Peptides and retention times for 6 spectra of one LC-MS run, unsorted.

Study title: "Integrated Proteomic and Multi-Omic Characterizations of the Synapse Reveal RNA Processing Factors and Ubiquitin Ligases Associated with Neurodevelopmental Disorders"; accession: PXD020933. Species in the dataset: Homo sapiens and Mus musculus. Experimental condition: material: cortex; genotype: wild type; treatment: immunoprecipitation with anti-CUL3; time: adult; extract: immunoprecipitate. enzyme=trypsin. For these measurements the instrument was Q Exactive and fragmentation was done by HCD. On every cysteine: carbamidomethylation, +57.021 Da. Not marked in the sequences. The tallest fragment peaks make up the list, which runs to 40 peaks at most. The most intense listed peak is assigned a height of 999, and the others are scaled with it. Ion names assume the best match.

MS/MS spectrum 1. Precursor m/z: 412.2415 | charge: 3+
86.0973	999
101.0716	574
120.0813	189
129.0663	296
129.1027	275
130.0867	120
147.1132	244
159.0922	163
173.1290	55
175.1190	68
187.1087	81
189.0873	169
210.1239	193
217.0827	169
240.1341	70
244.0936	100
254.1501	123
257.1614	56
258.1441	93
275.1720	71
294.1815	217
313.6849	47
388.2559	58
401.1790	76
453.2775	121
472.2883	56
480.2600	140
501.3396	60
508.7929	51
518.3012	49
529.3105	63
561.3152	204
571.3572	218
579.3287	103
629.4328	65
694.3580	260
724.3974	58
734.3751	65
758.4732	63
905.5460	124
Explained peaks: y_1 at 147.1132, y_2 at 275.1720, y_3 at 388.2559, y_4 at 501.3396, y_5 at 629.4328, y_6 at 758.4732, y_7 at 905.5460, y_7^2+ at 453.2775, y_9^2+ at 561.3152, b_6 at 734.3751, y_1-H2O at 129.1027, y_1-NH3 at 130.0867, y_2-H2O at 257.1614, y_2-NH3 at 258.1441, y_8-H2O^2+ at 508.7929, a_2 at 173.1290, internal SE-CO at 189.0873, internal SE at 217.0827, internal FEKL at 518.3012, immonium L/I at 86.0973, immonium Q at 101.0716, immonium F at 120.0813
Sequence: ISEFEKLIQK [0.99]
tR = 56.5 min

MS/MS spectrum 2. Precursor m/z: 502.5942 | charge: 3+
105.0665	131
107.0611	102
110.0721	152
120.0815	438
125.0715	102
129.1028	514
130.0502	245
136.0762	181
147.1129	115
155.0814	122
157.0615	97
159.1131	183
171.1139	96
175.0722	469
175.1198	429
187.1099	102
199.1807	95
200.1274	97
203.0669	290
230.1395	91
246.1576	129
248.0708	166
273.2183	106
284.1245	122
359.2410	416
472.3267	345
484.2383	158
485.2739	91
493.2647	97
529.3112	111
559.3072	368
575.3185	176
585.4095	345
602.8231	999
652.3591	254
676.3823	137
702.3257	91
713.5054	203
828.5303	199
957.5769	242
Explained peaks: y_1 at 175.1198, y_2 at 246.1576, y_3 at 359.2410, y_4 at 472.3267, y_5 at 585.4095, y_6 at 713.5054, y_7 at 828.5303, y_8 at 957.5769, y_9^2+ at 559.3072, y_10^2+ at 602.8231, y_11^2+ at 652.3591, b_2 at 203.0669, b_3-H2O at 284.1245, a_2 at 175.0722, internal SV-CO at 159.1131, internal SV at 187.1099, internal SC at 248.0708
Sequence: DSVSCEDKLILAR [0.99]
tR = 54.6 min

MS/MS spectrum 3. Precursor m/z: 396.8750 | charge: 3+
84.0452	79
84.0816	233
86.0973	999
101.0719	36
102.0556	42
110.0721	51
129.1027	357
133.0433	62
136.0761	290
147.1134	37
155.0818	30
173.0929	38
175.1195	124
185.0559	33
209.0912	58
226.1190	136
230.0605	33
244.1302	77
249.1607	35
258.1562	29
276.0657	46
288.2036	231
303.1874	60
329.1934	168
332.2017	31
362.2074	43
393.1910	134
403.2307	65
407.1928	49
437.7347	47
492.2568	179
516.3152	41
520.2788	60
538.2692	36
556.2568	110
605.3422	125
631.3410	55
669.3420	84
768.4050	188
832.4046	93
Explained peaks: y_1 at 175.1195, y_3 at 393.1910, y_4 at 556.2568, y_5 at 669.3420, y_6 at 832.4046, y_8^2+ at 538.2692, b_4 at 520.2788, y_2-CH4SO at 258.1562, y_3-CH4SO at 329.1934, y_4-CH4SO at 492.2568, y_5-CH4SO at 605.3422, y_6-CH4SO at 768.4050, internal DK at 244.1302, internal DKY at 407.1928, immonium K-NH3 at 84.0816, immonium L/I at 86.0973, immonium Y at 136.0761
Sequence: IDKYLYAM[+15.9949]R [0.99]
tR = 36.9 min

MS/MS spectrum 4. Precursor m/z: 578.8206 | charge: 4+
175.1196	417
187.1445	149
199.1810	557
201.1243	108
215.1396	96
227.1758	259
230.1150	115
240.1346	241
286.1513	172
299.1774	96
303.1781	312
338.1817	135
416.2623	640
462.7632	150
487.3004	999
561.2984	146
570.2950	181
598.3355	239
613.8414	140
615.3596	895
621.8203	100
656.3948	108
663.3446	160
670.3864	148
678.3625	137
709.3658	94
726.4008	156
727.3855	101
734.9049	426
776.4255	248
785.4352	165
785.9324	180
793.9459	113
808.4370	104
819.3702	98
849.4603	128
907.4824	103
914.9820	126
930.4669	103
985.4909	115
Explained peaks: y_1 at 175.1196, y_2 at 303.1781, y_3 at 416.2623, y_4 at 487.3004, y_5 at 615.3596, y_15^2+ at 914.9820, b_2 at 227.1758, b_10^2+ at 613.8414, b_11^2+ at 670.3864, b_12^2+ at 734.9049, b_13^2+ at 785.4352, b_14^2+ at 849.4603, y_2-NH3 at 286.1513, y_5-NH3 at 598.3355, b_13-H2O^2+ at 776.4255, a_2 at 199.1810, internal TQ at 230.1150, b_13^2+ M+1 at 785.9324
Sequence: LLEKTQELRDLETQQALQR [0.99]
tR = 58.5 min

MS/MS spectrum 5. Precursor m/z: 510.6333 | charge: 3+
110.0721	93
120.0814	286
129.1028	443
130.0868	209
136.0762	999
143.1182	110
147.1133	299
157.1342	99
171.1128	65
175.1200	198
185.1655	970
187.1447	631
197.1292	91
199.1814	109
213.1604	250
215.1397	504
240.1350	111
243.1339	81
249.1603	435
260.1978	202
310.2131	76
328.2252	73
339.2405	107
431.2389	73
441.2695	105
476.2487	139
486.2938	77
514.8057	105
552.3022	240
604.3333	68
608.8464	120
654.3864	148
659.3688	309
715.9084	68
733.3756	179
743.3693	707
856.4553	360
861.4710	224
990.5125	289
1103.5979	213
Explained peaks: y_1 at 147.1133, y_2 at 260.1978, y_5 at 604.3333, y_6 at 733.3756, y_7 at 861.4710, y_7^2+ at 431.2389, y_8 at 990.5125, y_9 at 1103.5979, y_9^2+ at 552.3022, y_10^2+ at 608.8464, y_11^2+ at 659.3688, y_12^2+ at 715.9084, b_2 at 213.1604, y_1-H2O at 129.1028, y_1-NH3 at 130.0868, a_2 at 185.1655, internal ITL-H2O at 310.2131, internal ITL at 328.2252
Sequence: VITLIEKENTELK [0.99]
tR = 53.5 min

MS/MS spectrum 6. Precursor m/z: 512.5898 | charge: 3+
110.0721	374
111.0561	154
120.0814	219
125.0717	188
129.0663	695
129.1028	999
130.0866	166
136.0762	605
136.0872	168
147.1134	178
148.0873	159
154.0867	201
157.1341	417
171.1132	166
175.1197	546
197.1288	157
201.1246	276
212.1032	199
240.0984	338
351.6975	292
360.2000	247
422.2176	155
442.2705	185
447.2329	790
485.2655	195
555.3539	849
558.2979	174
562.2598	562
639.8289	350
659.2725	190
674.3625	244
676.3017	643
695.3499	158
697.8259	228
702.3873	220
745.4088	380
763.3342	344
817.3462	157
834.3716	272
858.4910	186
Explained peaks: y_1 at 175.1197, y_3 at 360.2000, y_4 at 447.2329, y_5 at 562.2598, y_6 at 676.3017, y_7 at 763.3342, y_8 at 834.3716, b_4 at 442.2705, b_5 at 555.3539, b_6 at 702.3873, b_6^2+ at 351.6975, y_6-NH3 at 659.2725, y_8-NH3 at 817.3462, b_8-NH3^2+ at 422.2176
Sequence: KLEALM[+15.9949]ASNDSANR [0.99]
tR = 30.6 min